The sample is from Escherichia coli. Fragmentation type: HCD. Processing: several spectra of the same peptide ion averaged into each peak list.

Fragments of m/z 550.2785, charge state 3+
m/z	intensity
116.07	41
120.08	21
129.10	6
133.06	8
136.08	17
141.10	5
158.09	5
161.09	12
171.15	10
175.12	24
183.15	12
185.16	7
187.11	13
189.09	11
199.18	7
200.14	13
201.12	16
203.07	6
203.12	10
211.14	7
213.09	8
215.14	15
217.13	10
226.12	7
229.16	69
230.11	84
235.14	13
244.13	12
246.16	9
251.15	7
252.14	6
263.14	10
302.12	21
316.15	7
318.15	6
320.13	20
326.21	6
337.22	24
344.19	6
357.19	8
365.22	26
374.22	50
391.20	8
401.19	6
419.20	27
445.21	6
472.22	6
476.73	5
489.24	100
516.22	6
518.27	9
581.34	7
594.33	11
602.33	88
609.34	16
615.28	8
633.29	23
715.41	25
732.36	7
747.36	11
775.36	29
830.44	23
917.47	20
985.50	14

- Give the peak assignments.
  {"158.09": "y1-NH3", "161.09": "a2", "175.12": "y1", "187.11": "internal VS", "189.09": "b2", "203.07": "internal SD", "246.16": "y2", "302.12": "b3-H2O", "316.15": "internal SDL", "318.15": "internal SMV", "320.13": "b3", "357.19": "y3-NH3", "374.22": "y3", "391.20": "a4", "401.19": "b4-H2O", "419.20": "b4", "445.21": "internal MVVD", "472.22": "y4-NH3", "489.24": "y4", "518.27": "b5", "602.33": "y5", "615.28": "b6-H2O", "633.29": "b6", "715.41": "y6", "732.36": "b7", "830.44": "y7", "917.47": "y8"}

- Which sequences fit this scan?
  - TSMVVDVSDLLDQAR [99%]

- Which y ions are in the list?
  y1, y2, y3, y4, y5, y6, y7 and y8.

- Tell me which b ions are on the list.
  b2, b3, b4, b5, b6 and b7.

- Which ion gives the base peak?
  You are looking at y4 at m/z 489.24, which corresponds to the last 4 residues (DQAR), charge 1+.

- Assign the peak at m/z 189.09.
  The ion b2 accounts for m/z 189.09: the first 2 residues (TS), charge 1+.